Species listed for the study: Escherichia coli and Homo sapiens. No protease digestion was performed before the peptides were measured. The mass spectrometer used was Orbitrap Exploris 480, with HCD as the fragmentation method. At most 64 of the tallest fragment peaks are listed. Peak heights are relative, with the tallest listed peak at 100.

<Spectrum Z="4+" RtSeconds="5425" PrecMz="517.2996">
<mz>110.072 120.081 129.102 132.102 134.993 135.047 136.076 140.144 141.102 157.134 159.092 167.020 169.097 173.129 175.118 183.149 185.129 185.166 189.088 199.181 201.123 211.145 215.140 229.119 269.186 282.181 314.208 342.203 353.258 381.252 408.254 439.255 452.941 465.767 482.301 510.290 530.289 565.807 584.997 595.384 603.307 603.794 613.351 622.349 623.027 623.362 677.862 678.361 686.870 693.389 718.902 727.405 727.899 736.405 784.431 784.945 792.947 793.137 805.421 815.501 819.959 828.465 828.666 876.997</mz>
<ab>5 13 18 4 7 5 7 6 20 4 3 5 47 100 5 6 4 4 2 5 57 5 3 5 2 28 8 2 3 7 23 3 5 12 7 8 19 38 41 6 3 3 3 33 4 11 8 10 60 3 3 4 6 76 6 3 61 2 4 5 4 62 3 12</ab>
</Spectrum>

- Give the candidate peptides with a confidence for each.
  SLLPAIVELAEDAKWRVR
Confidence: 0.99

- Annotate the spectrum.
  {"141.102": "internal PA-28", "157.134": "internal AI-28", "159.092": "imm W", "169.097": "internal PA", "173.129": "a2", "175.118": "y1", "183.149": "internal LP-28", "185.129": "internal AI", "201.123": "b2", "211.145": "internal LP", "229.119": "internal VE", "282.181": "internal LPA", "314.208": "b3", "342.203": "internal IVE", "381.252": "internal PAIV", "408.254": "y6^2+", "465.767": "y7^2+", "482.301": "b5", "510.290": "internal PAIVE", "530.289": "y8^2+", "565.807": "y9^2+", "584.997": "y15^3+", "595.384": "b6", "622.349": "y10^2+", "677.862": "y11-18^2+", "678.361": "y11-17^2+", "686.870": "y11^2+", "727.405": "y12-18^2+", "727.899": "y12-17^2+", "736.405": "y12^2+", "784.431": "y13-17^2+", "792.947": "y13^2+", "815.501": "y6", "819.959": "y14-17^2+", "828.465": "y14^2+", "876.997": "y15^2+"}

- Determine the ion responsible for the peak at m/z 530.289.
  The annotation at m/z 530.289 is y8^2+, which stands for the last 8 residues (EDAKWRVR), charge 2+.

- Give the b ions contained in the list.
  b2, b3, b5 and b6.